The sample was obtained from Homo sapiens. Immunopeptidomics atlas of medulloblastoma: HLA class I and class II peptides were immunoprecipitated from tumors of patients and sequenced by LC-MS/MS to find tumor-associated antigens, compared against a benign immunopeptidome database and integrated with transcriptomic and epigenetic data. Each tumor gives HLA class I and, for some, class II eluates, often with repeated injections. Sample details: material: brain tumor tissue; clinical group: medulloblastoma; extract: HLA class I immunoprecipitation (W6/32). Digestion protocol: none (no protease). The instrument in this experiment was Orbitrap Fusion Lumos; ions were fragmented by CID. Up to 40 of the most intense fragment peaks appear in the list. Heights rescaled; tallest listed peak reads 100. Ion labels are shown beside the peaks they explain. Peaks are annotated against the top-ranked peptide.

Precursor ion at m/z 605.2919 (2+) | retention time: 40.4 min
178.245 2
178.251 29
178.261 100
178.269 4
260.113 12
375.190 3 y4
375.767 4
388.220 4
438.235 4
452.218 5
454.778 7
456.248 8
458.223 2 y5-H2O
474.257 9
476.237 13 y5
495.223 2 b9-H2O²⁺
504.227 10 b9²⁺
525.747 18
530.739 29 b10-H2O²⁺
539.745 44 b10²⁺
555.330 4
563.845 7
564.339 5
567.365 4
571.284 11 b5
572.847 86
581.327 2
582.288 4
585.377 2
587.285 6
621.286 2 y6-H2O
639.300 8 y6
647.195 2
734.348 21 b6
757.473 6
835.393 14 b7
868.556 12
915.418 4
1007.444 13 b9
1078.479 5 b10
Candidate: AERDVYTGDAL
Est. probability: 99%
Precursor error: +1.6 ppm
Explained intensity: 34%
Cleavages seen: 5 of 10
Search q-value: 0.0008
Protein: Proteasome subunit beta type-1 (PSMB1, P20618)
Protein positions: 211-221
Species: Homo sapiens